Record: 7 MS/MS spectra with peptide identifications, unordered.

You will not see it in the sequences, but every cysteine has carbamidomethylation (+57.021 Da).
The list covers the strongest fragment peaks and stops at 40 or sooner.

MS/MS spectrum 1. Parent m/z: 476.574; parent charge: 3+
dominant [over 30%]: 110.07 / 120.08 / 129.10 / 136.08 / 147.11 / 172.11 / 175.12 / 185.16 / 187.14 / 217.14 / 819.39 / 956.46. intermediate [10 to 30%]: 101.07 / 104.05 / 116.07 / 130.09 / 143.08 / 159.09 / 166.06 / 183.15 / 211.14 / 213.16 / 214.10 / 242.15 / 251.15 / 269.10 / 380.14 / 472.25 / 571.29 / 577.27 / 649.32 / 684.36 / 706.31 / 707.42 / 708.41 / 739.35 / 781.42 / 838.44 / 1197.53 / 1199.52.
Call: VIQMHLETWDR
Estimated confidence: 0.99
Runners-up: none found
PTMs: none
Elemental formula: C63H98N18O18S
Monoisotopic mass: 1426.7027 Da
Explained intensity: 46%
Precursor neutral mass: 1426.700 Da
Fragment matches: y1 (175.12) | y4 (577.27) | y5 (706.31) | y6 (819.39) | y7 (956.46) | b2 (213.16) | b4 (472.25) | y9-H2O (1197.53) | a2 (185.16) | int(IQ) (242.15) | int(HL) (251.15) | int(MH) (269.10) | Q immonium (101.07) | M immonium (104.05) | H immonium (110.07) | W immonium (159.09)

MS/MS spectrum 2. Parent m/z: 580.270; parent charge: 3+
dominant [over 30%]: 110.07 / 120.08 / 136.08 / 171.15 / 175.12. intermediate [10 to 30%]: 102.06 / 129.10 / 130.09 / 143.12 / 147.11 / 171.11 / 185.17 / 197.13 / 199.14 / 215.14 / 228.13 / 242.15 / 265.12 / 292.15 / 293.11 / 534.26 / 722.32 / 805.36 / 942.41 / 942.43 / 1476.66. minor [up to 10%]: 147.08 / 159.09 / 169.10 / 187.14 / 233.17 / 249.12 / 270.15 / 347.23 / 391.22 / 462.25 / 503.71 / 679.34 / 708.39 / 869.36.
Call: VVYELEHM[Oxidation]GMPFDR
Estimated confidence: 0.90
Runners-up: none found
PTMs: oxidation on M8
Elemental formula: C77H115N19O23S2
Monoisotopic mass: 1737.7855 Da
Explained intensity: 66%
Precursor neutral mass: 1737.788 Da
Fragment matches: y1 (175.12) | y4 (534.26) | y6 (722.32) | y7 (869.36) | y8(2+) (503.71) | b2 (199.14) | y7-CH4SO (805.36) | y8-CH4SO (942.43) | y12-CH4SO (1476.66) | a2 (171.15) | int(YE-CO) (265.12) | int(YE) (293.11) | E immonium (102.06) | H immonium (110.07) | F immonium (120.08) | Y immonium (136.08)

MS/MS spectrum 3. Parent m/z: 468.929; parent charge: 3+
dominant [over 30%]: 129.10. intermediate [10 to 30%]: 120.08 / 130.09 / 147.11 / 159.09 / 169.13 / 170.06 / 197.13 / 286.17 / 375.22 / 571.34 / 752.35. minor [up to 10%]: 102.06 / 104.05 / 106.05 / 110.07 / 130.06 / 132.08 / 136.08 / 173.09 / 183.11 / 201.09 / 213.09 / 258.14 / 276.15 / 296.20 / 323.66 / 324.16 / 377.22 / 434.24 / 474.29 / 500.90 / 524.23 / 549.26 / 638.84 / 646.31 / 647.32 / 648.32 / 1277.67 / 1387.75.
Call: KAEETFKPVVEK
Estimated confidence: 0.99
Runners-up: none found
PTMs: none
Elemental formula: C64H105N15O20
Monoisotopic mass: 1403.7660 Da
Explained intensity: 57%
Precursor neutral mass: 1403.765 Da
Fragment matches: y1 (147.11) | y2 (276.15) | y3 (375.22) | y4 (474.29) | y5 (571.34) | y5(2+) (286.17) | y11(2+) (638.84) | y1-H2O (129.10) | y1-NH3 (130.09) | y2-H2O (258.14) | b2-NH3 (183.11) | int(PVV) (296.20) | int(TFK) (377.22) | E immonium (102.06) | F immonium (120.08)

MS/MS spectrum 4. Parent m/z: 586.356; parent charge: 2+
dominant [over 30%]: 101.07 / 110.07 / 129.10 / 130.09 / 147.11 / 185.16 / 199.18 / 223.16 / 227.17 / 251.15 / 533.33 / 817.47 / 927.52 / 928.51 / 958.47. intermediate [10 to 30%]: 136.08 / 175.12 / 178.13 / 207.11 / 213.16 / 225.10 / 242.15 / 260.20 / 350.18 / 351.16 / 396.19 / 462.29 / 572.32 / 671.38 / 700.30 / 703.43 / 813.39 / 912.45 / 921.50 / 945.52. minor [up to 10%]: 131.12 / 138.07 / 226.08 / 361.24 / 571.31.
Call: LLQNGIATTIK
Estimated confidence: 0.99
Runners-up: none found
PTMs: none
Elemental formula: C52H94N14O16
Monoisotopic mass: 1170.6972 Da
Explained intensity: 53%
Precursor neutral mass: 1170.697 Da
Fragment matches: y1 (147.11) | y2 (260.20) | y3 (361.24) | y4 (462.29) | y5 (533.33) | y7 (703.43) | y8 (817.47) | b2 (227.17) | y1-H2O (129.10) | y1-NH3 (130.09) | y9-H2O (927.52) | y9-NH3 (928.51) | a2 (199.18) | int(LQ) (242.15) | Q immonium (101.07)

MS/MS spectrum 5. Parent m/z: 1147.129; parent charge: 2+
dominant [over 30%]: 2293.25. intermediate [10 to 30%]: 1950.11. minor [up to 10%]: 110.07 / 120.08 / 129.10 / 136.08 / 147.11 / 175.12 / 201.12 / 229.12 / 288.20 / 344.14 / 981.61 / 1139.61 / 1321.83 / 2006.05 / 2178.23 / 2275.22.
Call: DLDVNATNEAIRPLILQEIR
Estimated confidence: 0.90
Runners-up: none found
PTMs: none
Elemental formula: C99H169N29O33
Monoisotopic mass: 2292.2438 Da
Explained intensity: 89%
Precursor neutral mass: 2292.243 Da
Fragment matches: y1 (175.12) | y2 (288.20) | y8 (981.61) | y11 (1321.83) | y17 (1950.11) | y19 (2178.23) | b2 (229.12) | b3 (344.14) | b18 (2006.05) | a2 (201.12) | parent (2293.25)

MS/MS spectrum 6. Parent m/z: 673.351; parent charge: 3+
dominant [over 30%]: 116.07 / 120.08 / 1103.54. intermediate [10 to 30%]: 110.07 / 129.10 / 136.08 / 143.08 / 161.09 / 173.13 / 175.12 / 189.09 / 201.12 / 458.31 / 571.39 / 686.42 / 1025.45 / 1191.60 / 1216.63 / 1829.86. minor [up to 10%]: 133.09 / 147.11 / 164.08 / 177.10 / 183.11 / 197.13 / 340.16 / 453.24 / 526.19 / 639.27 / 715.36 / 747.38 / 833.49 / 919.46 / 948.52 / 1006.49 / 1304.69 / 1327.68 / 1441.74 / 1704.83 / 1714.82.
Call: LSLGGGMSVLPSTAEEWKR
Estimated confidence: 0.90
Runners-up: none found
PTMs: none
Elemental formula: C88H144N24O28S
Monoisotopic mass: 2017.0303 Da
Explained intensity: 36%
Precursor neutral mass: 2017.031 Da
Fragment matches: y1 (175.12) | y5 (747.38) | y7 (919.46) | y8 (1006.49) | y9 (1103.54) | y10 (1216.63) | y16 (1704.83) | b2 (201.12) | b2-H2O (183.11) | a2 (173.13)

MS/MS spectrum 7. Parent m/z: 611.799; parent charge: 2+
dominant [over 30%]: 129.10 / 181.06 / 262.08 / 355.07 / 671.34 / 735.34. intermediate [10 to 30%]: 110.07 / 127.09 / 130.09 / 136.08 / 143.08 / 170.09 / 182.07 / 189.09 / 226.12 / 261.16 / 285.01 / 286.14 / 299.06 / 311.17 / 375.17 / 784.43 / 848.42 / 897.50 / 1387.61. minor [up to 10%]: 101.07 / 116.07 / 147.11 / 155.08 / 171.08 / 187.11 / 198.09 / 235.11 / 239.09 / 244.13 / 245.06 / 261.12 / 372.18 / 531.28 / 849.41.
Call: NM[Oxidation]LLGM[Oxidation]AAQNK
Estimated confidence: 0.99
Runners-up: none found
PTMs: oxidation on M2 and oxidation on M6
Elemental formula: C49H87N15O17S2
Monoisotopic mass: 1221.5846 Da
Explained intensity: 50%
Precursor neutral mass: 1221.583 Da
Fragment matches: y1 (147.11) | y2 (261.16) | y5 (531.28) | y7 (735.34) | y8 (848.42) | b2 (262.08) | b3 (375.17) | y1-H2O (129.10) | y1-NH3 (130.09) | y2-NH3 (244.13) | y3-NH3 (372.18) | y7-CH4SO (671.34) | y8-CH4SO (784.43) | b2-CH4SO (198.09) | b2-NH3 (245.06) | b3-CH4SO (311.17) | Q immonium (101.07)

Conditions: Digestion enzyme: trypsin. Acquisition instrument: Q Exactive. These are deconvoluted peaks, so an ion of higher charge, the precursor included, can appear at its 1+ m/z.